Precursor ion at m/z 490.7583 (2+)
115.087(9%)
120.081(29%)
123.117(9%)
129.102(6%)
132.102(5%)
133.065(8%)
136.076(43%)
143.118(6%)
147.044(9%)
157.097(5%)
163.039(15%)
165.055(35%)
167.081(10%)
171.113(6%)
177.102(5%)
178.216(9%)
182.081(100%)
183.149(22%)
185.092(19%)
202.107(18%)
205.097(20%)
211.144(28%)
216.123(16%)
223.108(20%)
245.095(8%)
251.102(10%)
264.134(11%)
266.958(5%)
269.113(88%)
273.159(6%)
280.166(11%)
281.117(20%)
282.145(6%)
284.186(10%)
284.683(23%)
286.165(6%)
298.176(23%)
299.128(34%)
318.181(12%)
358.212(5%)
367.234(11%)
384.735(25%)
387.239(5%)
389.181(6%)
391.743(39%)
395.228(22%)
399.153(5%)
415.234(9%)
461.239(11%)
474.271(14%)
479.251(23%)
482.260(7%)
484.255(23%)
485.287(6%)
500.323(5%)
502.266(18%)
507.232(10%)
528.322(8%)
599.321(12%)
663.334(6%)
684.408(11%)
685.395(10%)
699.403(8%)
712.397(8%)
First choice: FGLPSPLSY (0.99)
Molecular formula: C48H69N9O13 | Theoretical neutral mass: 979.5015 Da | Precursor error: +0.6 ppm | Explained intensity: 61% | Bond coverage: 7 of 8 | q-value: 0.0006 | Organism: Homo sapiens | Neutral mass: 979.502 Da | Stretches of unproven order: F1-G2
Peak assignments:
120.08: imm. F
136.08: imm. Y
143.12: internal GL-28
157.10: internal PS-28
167.08: internal PS-18
171.11: internal GL
177.10: a2
182.08: y1
183.15: internal LP-28
185.09: internal PS
205.10: b2
211.14: internal LP
251.10: y2-18
264.13: internal PSP-18
269.11: y2
280.17: internal LPS-18
282.15: internal PSP
298.18: internal LPS
318.18: b3
387.24: a4
395.23: internal LPSP
415.23: b4
461.24: y4-18
474.27: a5
479.25: y4
482.26: internal PSPLS
484.26: b5-18
502.27: b5
599.32: b6
663.33: y6
684.41: a7
712.40: b7

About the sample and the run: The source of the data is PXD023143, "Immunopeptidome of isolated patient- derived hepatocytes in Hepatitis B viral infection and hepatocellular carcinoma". Sample: Homo sapiens. Keep in mind that nobody digested this sample with a protease before measuring it. MS2 spectra: HCD, acquired on Orbitrap Fusion Lumos.